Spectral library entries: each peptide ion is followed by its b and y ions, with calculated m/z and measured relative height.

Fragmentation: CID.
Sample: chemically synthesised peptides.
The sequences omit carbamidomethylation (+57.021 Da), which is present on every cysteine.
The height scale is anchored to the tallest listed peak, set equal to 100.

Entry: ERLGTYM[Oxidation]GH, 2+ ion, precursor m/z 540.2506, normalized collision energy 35
> 156.0768: 20 "y1"
> 213.0982: 28 "y2"
> 262.1021: 1 "y4++"
> 279.1557: 1 "b5++"
> 286.1510: 17 "b2"
> 341.1367: 1 "y6++"
> 360.1336: 15 "y3"
> 397.6787: 2 "y7++"
> 399.2350: 10 "b3"
> 434.2051: 4 "b7++"
> 456.2565: 6 "b4"
> 462.7158: 6 "b8++"
> 475.7293: 100 "y8++"
> 523.1970: 61 "y4"
> 557.3042: 10 "b5"
> 624.2446: 4 "y5"
> 681.2661: 14 "y6"
> 720.3675: 23 "b6"
> 794.3502: 22 "y7"
> 867.4029: 33 "b7"
> 924.4244: 58 "b8"

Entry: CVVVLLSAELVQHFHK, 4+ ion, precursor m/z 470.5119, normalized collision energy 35
> 147.1128: 1 "y1"
> 190.1045: 1 "y4+++"
> 216.1237: 1 "y3++"
> 260.1064: 3 "b2"
> 284.1717: 2 "y2"
> 303.5082: 1 "y7+++"
> 359.1747: 3 "b3"
> 370.2014: 4 "y9+++"
> 398.2166: 4 "y6++"
> 399.2121: 28 "y10+++"
> 431.2401: 6 "y3"
> 436.9068: 21 "y11+++"
> 458.2432: 10 "b4"
> 474.6015: 1 "y12+++"
> 507.6243: 1 "y13+++"
> 519.2800: 23 "y8++"
> 540.6471: 3 "y14+++"
> 554.7985: 22 "y9++"
> 568.2991: 1 "y4"
> 571.3272: 34 "b5"
> 573.6699: 5 "y15+++"
> 578.3116: 4 "b15+++"
> 598.3146: 100 "y10++"
> 654.8566: 18 "y11++"
> 684.4113: 8 "b6"
> 696.3576: 1 "y5"
> 711.3986: 2 "y12++"
> 771.4433: 1 "b7"
> 795.4260: 1 "y6"
> 798.4343: 1 "b14++"
> 810.4670: 1 "y14++"
> 842.4804: 1 "b8"
> 908.5101: 1 "y7"
> 971.5230: 1 "b9"

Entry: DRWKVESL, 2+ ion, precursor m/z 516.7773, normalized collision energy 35
> 219.1339: 13 "y2"
> 272.1353: 6 "b2"
> 293.6584: 1 "b4++"
> 343.1927: 2 "b5++"
> 348.1765: 1 "y3"
> 381.2133: 1 "y6++"
> 407.7140: 15 "b6++"
> 447.2449: 2 "y4"
> 451.2299: 26 "b7++"
> 458.2146: 7 "b3"
> 459.2638: 100 "y7++"
> 575.3399: 1 "y5"
> 586.3096: 17 "b4"
> 685.3780: 22 "b5"
> 761.4192: 5 "y6"
> 814.4206: 25 "b6"
> 901.4526: 1 "b7"

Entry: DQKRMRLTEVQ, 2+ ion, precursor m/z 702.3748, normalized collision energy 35
> 244.0928: 1 "b2"
> 246.1448: 1 "y2"
> 330.1683: 1 "b5++"
> 372.1878: 1 "b3"
> 373.2138: 1 "y6++"
> 375.1874: 1 "y3"
> 408.2189: 1 "b6++"
> 464.7609: 1 "b7++"
> 476.2351: 1 "y4"
> 515.2847: 1 "b8++"
> 516.7845: 1 "y8++"
> 528.2889: 2 "b4"
> 579.8060: 20 "b9++"
> 580.8320: 7 "y9++"
> 589.3192: 2 "y5"
> 629.3403: 9 "b10++"
> 644.8613: 100 "y10++"
> 659.3293: 1 "b5"
> 745.4203: 1 "y6"
> 815.4305: 2 "b6"
> 876.4608: 4 "y7"
> 928.5145: 1 "b7"
> 1029.5623: 1 "b8"
> 1032.5619: 1 "y8"
> 1158.6049: 1 "b9"
> 1160.6569: 1 "y9"
> 1257.6732: 1 "b10"

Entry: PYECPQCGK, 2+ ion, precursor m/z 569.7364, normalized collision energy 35
> 204.1343: 3 "y2"
> 261.1234: 29 "b2"
> 295.1418: 1 "y5++"
> 364.1649: 9 "y3"
> 375.1571: 1 "y6++"
> 390.1660: 25 "b3"
> 439.6784: 1 "y7++"
> 492.2235: 3 "y4"
> 521.2100: 10 "y8++"
> 550.1966: 29 "b4"
> 589.2762: 54 "y5"
> 647.2494: 1 "b5"
> 749.3069: 60 "y6"
> 775.3079: 6 "b6"
> 878.3495: 100 "y7"
> 935.3386: 5 "b7"
> 992.3600: 2 "b8"
> 1041.4128: 20 "y8"